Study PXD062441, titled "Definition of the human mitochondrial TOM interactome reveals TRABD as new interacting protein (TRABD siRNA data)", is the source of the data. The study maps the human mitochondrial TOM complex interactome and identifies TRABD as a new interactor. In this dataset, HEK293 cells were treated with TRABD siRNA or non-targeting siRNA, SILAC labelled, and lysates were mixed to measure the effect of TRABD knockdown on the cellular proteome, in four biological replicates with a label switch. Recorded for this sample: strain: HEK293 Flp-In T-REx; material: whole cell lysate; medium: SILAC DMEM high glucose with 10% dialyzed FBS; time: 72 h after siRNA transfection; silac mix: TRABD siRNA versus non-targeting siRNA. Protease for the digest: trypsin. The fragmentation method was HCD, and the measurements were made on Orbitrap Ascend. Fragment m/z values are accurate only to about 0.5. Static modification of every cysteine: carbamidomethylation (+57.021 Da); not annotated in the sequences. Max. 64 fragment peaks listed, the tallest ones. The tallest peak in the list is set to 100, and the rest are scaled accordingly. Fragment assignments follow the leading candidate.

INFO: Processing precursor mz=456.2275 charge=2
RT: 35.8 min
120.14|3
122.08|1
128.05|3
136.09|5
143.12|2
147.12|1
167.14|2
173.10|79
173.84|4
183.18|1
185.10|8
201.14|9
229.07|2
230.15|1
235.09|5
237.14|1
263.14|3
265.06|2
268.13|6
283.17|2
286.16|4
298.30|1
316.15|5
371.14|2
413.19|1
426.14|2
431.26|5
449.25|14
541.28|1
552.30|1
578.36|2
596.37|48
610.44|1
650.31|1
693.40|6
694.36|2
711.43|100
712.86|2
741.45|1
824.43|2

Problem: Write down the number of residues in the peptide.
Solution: 7 residues.

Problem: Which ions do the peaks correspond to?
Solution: 711.43: y5; 173.10: a2; 596.37: y4; 449.25: y3; 201.14: b2; 185.10: y1; 268.13: y2-H2O; 693.40: y5-H2O; 431.26: y3-H2O; 136.09: imm Y; 316.15: b3; 286.16: y2; 120.14: imm F; 578.36: y4-H2O; 824.43: y6; 167.14: y1-H2O

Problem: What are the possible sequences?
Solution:
#1 SLDFYTR[+10.0083], probability 0.99

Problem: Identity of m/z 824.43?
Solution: m/z 824.43: y6, the last 6 residues (LDFYTR), charge 1+.

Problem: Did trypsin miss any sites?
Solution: It has none.

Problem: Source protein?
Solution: Lactoylglutathione lyase (GLO1, Q04760), residues 45 to 51.